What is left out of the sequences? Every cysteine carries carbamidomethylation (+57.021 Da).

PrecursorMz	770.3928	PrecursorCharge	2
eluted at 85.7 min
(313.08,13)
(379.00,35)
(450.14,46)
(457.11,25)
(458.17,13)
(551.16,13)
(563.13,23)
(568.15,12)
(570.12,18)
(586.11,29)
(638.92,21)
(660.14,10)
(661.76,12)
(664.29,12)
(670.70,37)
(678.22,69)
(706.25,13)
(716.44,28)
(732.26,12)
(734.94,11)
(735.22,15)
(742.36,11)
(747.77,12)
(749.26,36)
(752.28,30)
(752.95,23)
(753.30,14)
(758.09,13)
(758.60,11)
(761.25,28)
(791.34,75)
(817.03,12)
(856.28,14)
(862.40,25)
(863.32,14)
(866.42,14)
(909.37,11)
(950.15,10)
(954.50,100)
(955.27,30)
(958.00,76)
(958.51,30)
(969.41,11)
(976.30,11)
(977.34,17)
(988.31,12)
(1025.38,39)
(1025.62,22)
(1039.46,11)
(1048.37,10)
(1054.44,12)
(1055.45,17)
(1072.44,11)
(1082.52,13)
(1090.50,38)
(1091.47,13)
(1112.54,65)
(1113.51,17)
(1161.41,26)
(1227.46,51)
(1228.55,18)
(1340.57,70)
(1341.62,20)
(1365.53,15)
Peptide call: AQLDSAYLDIAGFR (confidence 0.50) or AQLDSAYIDIAGFR (confidence 0.50)
Annotation, assuming the first:
- y8, 954.50
- y7, 791.34
- y12, 1340.57
- y6, 678.22
- y10, 1112.54
- y11, 1227.46
- y4, 450.14
- y9, 1025.38
- b10, 1090.50
- y12(2+), 670.70
- b7, 749.26
- y3, 379.00
- b6, 586.11
- precursor-H2O(2+), 761.25
- b11, 1161.41
- b8, 862.40
- y5, 563.13
- y12 iso1, 1341.62
- y11 iso1, 1228.55
- b9, 977.34
- y10 iso1, 1113.51
- b13, 1365.53
- b8 iso1, 863.32
- b3, 313.08
- b10 iso1, 1091.47
- b7-NH3, 732.26
- b6-H2O, 568.15
- b10-H2O, 1072.44
- y13(2+), 734.94

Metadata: Sample organism: Rhizobium cf. leguminosarum. Experimental condition: material: whole cell lysate; treatment: sulfoquinovose. Digested with trypsin. Acquisition details: instrument LTQ Orbitrap Elite, fragmentation CID. Fragments were measured at unit resolution, so match them within 0.5 m/z.